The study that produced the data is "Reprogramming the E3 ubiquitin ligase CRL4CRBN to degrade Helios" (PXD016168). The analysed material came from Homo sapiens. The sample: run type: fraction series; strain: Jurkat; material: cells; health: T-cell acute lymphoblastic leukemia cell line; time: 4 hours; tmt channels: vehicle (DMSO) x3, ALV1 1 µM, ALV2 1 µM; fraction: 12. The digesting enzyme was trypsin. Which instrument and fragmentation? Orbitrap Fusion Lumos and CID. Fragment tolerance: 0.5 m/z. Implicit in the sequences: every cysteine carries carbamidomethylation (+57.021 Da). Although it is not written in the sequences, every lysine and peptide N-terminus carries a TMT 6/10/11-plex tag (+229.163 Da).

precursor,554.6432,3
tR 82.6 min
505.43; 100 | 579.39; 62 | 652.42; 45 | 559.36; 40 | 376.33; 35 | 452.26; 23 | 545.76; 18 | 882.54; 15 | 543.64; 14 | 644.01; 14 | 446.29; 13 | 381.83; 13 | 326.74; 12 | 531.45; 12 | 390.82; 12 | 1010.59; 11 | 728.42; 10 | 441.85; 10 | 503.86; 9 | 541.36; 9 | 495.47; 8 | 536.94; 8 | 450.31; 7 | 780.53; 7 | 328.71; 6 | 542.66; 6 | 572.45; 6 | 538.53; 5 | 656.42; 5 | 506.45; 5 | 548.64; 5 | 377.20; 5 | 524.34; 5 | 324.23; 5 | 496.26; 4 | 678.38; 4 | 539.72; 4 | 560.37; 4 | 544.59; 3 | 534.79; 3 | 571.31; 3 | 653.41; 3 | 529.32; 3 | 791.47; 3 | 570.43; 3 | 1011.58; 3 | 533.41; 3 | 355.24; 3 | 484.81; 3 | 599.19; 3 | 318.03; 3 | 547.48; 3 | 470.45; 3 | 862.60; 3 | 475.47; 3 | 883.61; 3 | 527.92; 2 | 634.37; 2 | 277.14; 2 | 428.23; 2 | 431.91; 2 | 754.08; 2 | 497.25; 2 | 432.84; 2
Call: ESLPPEQFEK - 99%
Elemental formula: C70[13C]8H122N14[15N]2O23; Calculated mass: 1660.9078 Da; Bonds covered: 7 of 9; Residues the ladder does not order: E1-S2, P5-E6
Ions assigned:
505.43; 100 y_2 | 579.39; 62 b_8++ | 652.42; 45 y_3 | 559.36; 40 b_3 | 376.33; 35 y_1 | 452.26; 23 n/a | 545.76; 18 n/a | 882.54; 15 b_6 | 543.64; 14 n/a | 644.01; 14 b_9++ | 446.29; 13 b_2 | 381.83; 13 n/a | 326.74; 12 y_3++ | 531.45; 12 a_3 | 390.82; 12 y_4++ | 1010.59; 11 b_7 | 728.42; 10 n/a | 441.85; 10 b_6++ | 503.86; 9 y_6++ | 541.36; 9 b_3-H2O | 495.47; 8 n/a | 536.94; 8 n/a | 450.31; 7 n/a | 780.53; 7 y_4 | 328.71; 6 n/a | 542.66; 6 n/a | 572.45; 6 n/a | 538.53; 5 n/a | 656.42; 5 b_4 | 506.45; 5 y_2 M+1 | 548.64; 5 n/a | 377.20; 5 y_1 M+1 | 524.34; 5 n/a | 324.23; 5 n/a | 496.26; 4 n/a | 678.38; 4 n/a | 539.72; 4 n/a | 560.37; 4 b_3 M+1 | 544.59; 3 n/a | 534.79; 3 n/a | 571.31; 3 n/a | 653.41; 3 y_3 M+1 | 529.32; 3 n/a | 791.47; 3 n/a | 570.43; 3 n/a | 1011.58; 3 b_7 M+1 | 533.41; 3 n/a | 355.24; 3 n/a | 484.81; 3 n/a | 599.19; 3 n/a | 318.03; 3 n/a | 547.48; 3 n/a | 470.45; 3 n/a | 862.60; 3 n/a | 475.47; 3 n/a | 883.61; 3 b_6 M+1 | 527.92; 2 n/a | 634.37; 2 n/a | 277.14; 2 n/a | 428.23; 2 b_2-H2O | 431.91; 2 n/a | 754.08; 2 n/a | 497.25; 2 n/a | 432.84; 2 n/a